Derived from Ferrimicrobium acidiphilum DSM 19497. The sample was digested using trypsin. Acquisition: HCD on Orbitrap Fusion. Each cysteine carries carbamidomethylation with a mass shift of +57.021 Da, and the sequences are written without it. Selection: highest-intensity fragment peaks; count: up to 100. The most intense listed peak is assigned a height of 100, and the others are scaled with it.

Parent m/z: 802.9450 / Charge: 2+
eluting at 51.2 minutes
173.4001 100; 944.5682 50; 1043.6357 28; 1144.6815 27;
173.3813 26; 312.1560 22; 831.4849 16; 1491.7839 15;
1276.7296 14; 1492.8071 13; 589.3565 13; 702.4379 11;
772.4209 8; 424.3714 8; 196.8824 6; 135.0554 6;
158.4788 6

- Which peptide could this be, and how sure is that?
  ISEMTVIELSELLK (confidence 99%)

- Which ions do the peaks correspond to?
  589.3565 = y_5; 702.4379 = y_6; 831.4849 = y_7; 944.5682 = y_8; 1043.6357 = y_9; 1144.6815 = y_10; 1491.7839 = y_13; 312.1560 = b_3-H2O

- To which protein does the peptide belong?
  Large ribosomal subunit protein bL12 (rplL, A0A0D8FXJ3), residues 11 to 24.

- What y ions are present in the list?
  y5, y6, y7, y8, y9, y10 and y13.